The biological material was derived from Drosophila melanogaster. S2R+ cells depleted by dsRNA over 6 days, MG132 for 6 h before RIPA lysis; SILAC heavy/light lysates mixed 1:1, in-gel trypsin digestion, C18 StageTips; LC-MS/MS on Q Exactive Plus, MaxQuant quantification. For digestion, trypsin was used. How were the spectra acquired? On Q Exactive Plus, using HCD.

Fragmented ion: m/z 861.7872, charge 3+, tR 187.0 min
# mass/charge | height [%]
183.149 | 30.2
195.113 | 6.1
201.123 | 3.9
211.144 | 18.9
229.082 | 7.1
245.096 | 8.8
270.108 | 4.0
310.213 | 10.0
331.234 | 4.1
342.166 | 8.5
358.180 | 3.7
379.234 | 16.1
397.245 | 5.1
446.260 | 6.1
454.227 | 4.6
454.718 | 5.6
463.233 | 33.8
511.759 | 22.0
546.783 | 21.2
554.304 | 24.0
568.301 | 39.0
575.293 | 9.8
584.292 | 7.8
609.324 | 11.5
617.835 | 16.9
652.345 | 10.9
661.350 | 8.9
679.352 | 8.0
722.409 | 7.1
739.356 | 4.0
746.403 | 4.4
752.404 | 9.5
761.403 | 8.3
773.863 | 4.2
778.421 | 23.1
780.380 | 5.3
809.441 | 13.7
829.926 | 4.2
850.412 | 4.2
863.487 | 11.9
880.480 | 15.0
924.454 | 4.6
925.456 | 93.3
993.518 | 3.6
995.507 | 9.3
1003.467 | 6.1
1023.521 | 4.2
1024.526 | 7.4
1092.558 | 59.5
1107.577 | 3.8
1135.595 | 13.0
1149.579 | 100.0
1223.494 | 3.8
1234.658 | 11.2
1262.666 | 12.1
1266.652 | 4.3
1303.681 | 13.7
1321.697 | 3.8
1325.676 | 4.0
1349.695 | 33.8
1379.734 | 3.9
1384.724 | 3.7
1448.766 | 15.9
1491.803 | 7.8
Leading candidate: SVLHNQVM(ox)PLVSIGPDASLYDAIK [0.99]
Modifications: oxidation on M8
Theoretical neutral mass: 2582.3414 Da
Precursor mass error: -0.6 ppm
Cleavages seen: 16 of 23
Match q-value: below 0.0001
Protein: LD22662p (SNF4Agamma, Q9VDD2)
Residues whose order the peaks leave open: S1-Q6, A22-K24
Peak identities: 183.149 [PL-CO internal] | 201.123 [SI internal] | 211.144 [PL internal] | 245.096 [M(ox)P internal] | 270.108 [GPD internal] | 310.213 [PLV internal] | 331.234 [y3] | 358.180 [M(ox)PL internal] | 397.245 [PLVS internal] | 446.260 [y4] | 454.227 [b8-H2O++] | 454.718 [b8-NH3++] | 463.233 [b8++] | 511.759 [b9++] | 546.783 [y10++] | 568.301 [b10++] | 575.293 [y11++] | 609.324 [y5] | 617.835 [b11++] | 652.345 [b12-H2O++] | 661.350 [b12++] | 679.352 [b6] | 722.409 [y6] | 746.403 [b14++] | 778.421 [b7] | 809.441 [y7] | 880.480 [y8] | 925.456 [b8] | 995.507 [y9] | 1092.558 [y10] | 1135.595 [b10] | 1149.579 [y11] | 1234.658 [b11] | 1262.666 [y12] | 1303.681 [b12-H2O] | 1321.697 [b12] | 1349.695 [y13] | 1448.766 [y14] | 1491.803 [b14]